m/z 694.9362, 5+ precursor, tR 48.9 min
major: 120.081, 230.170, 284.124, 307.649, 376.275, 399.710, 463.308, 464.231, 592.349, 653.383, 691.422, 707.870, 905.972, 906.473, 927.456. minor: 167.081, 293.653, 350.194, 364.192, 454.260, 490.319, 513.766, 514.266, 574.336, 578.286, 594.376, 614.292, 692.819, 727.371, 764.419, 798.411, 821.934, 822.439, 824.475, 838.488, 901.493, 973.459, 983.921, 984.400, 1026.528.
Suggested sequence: not identified
Neutral mass: 3469.645 Da

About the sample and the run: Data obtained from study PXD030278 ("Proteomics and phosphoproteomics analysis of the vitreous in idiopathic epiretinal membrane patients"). Organism of origin: Homo sapiens. Experimental condition: material: vitreous humor. Digestion of the proteins employed trypsin. Spectra were acquired by HCD fragmentation; the instrument was Orbitrap Exploris 480.